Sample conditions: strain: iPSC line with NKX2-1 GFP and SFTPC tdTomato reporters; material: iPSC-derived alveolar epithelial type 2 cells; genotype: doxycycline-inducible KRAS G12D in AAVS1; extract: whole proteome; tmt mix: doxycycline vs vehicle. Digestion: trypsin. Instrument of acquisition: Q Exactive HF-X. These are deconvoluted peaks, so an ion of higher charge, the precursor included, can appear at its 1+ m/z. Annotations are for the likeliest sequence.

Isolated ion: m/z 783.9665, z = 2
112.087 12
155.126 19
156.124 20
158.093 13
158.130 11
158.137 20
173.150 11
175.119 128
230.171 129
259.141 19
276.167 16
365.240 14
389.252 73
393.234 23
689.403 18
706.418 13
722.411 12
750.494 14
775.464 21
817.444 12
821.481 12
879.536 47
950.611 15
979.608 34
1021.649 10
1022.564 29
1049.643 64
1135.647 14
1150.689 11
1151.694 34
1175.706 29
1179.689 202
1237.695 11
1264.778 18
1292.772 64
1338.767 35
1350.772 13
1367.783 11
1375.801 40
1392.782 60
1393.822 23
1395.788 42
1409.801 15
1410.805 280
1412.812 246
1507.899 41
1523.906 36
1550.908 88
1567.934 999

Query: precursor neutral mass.
With 1.00728 as the proton mass, (m/z − 1.00728) × 2 = 1565.918 Da.

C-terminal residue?
R (arginine).

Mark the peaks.
175.119 y1
276.167 y2
389.252 y3
817.444 y7
393.234 b1
750.494 b2
879.536 b3
1049.643 b5
158.093 y1-17
259.141 y2-17
1375.801 b8-17
365.240 a1
1021.649 a5
112.087 R-17 immonium
230.171 whole tag

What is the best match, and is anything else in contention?
  (+229.16)-YK(+229.16)EVAELTR (high)

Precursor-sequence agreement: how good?
The calculated m/z is 783.9664, so the error is +0.1 ppm.

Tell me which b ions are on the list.
b1, b2, b3 and b5.